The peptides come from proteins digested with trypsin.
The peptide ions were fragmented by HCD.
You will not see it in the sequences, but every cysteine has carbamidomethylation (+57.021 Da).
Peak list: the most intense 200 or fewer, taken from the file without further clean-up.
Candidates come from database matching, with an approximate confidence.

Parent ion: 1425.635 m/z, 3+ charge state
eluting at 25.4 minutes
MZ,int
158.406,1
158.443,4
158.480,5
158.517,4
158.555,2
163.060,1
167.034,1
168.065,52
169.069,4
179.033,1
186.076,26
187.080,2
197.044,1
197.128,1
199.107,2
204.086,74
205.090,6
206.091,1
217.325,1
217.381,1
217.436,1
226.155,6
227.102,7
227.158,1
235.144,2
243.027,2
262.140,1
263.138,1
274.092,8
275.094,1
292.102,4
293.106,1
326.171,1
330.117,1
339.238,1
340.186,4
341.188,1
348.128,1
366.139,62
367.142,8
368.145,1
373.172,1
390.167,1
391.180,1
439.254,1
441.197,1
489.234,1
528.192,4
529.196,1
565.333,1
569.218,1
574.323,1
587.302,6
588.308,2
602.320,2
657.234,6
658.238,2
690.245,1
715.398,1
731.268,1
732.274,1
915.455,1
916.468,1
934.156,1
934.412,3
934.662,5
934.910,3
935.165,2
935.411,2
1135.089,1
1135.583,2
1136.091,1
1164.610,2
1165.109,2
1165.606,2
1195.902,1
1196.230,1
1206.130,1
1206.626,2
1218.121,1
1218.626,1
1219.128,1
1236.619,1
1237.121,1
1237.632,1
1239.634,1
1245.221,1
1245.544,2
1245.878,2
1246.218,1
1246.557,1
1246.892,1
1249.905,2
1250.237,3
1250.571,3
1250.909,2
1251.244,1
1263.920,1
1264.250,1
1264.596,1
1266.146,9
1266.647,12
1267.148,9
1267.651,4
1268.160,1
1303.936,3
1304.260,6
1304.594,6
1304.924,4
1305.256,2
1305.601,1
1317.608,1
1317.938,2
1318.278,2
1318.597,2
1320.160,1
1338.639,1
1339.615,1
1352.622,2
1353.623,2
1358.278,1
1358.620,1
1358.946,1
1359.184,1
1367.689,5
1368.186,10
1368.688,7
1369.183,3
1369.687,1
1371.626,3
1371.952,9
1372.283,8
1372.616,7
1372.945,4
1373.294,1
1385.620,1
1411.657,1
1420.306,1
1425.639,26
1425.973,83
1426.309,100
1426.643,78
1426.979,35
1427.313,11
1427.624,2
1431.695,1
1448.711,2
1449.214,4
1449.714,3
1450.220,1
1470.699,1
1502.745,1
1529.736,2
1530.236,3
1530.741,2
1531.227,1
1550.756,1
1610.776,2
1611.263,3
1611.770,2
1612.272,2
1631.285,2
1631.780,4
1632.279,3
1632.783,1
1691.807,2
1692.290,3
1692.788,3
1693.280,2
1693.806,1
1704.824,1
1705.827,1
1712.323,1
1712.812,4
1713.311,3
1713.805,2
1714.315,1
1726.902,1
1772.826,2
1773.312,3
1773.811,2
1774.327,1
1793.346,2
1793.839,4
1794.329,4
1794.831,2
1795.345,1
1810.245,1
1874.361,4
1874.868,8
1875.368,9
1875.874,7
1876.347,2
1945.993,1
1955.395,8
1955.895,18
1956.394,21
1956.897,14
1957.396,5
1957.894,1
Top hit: VYPELPKPSISSNNSKPVEDK with an N-glycan of about 1947 Da, composition not settled
How sure: strong
Competing matches: -
Observed mass: 4273.883 Da
Peak identities: 168.065 oxonium HexNAc-2H2O | 169.069 oxonium HexNAc-2H2O 13C | 186.076 oxonium HexNAc-H2O | 187.080 oxonium HexNAc-H2O 13C | 197.128 PV internal | 199.107 PE-CO internal | 204.086 oxonium HexNAc | 205.090 oxonium HexNAc 13C | 206.091 oxonium HexNAc 13C2 | 226.155 PK internal | 227.102 PE internal | 227.158 PK internal 13C | 235.144 a2 | 262.140 y2 | 263.138 b2 | 326.171 PVE internal | 339.238 LPK internal | 340.186 PEL internal | 341.188 PEL internal 13C | 366.139 oxonium HexHexNAc | 367.142 oxonium HexHexNAc 13C | 368.145 oxonium HexHexNAc 13C2 | 373.172 y3-H2O | 390.167 YPE internal | 391.180 y3 | 441.197 PVED internal | 489.234 b4 | 528.192 oxonium Hex2HexNAc | 529.196 oxonium Hex2HexNAc 13C | 565.333 PELPK internal | 574.323 a5 | 587.302 y5 | 588.308 y5 13C | 602.320 b5 | 1164.610 Y0^2 | 1165.109 Y0^2 13C | 1165.606 Y0^2 13C2 | 1266.146 Y1^2 | 1266.647 Y1^2 13C | 1267.148 Y1^2 13C2 | 1267.651 Y1^2 13C3 | 1367.689 Y2^2 | 1368.186 Y2^2 13C | 1368.688 Y2^2 13C2 | 1369.183 Y2^2 13C3 | 1425.639 prec^3 | 1425.973 prec^3 13C | 1426.309 prec^3 13C2 | 1426.643 prec^3 13C3 | 1448.711 Y3^2 | 1449.214 Y3^2 13C | 1449.714 Y3^2 13C2 | 1450.220 Y3^2 13C3 | 1529.736 Y4^2 | 1530.236 Y4^2 13C | 1530.741 Y4^2 13C2 | 1610.776 Y5^2